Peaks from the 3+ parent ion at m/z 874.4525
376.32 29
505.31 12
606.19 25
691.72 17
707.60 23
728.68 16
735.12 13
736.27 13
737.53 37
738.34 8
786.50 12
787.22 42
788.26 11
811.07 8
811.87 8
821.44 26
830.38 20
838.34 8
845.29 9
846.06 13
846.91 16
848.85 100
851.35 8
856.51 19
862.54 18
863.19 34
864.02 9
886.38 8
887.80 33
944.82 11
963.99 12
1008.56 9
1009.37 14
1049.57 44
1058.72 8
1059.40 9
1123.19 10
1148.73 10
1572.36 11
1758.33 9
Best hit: (+229.16)-VESTTTPDGPC(+57.02)VVSVQETEK(+229.16) (90%)
Modified residues: a TMT 6/10/11-plex tag on the N-terminus, carbamidomethylation on C11 and a TMT 6/10/11-plex tag on K20 | Formula: C105[13C]8H187N25[15N]2O41S | Theoretical neutral mass: 2620.3308 Da | Bond coverage: 8 of 19 | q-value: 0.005 | Protein: tRNA-specific adenosine deaminase 2 (Adat2, Q6P6J0) | Position in protein: 5-24 | Taxon: Mus musculus | Precursor neutral mass: 2620.336 Da | Order not fixed by the main ion series: V1-T6, P7-V12, S14-V15
Annotated peaks: 376.32 y1; 505.31 y2; 606.19 y3; 735.12 y4; 863.19 y5; 1049.57 y7; 1148.73 y8; 887.80 y14++; 737.53 b12++; 787.22 b13++; 1008.56 b17++; 1059.40 b18++; 845.29 y5-H2O; 821.44 b14-H2O++; 830.38 b14++ or b6-H2O; 864.02 y5 iso1

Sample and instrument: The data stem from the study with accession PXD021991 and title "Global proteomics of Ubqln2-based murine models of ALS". Species in the dataset: Homo sapiens and Mus musculus. Experimental condition: material: hippocampus; tmt channels: Ubqln2 knockout and wild type littermates mixed; method: TMT10-plex SPS-MS3, Orbitrap Fusion; fraction: 8. Protein digestion was performed with trypsin. Frag. method: CID. MS2 resolution: low (0.5 m/z tolerance).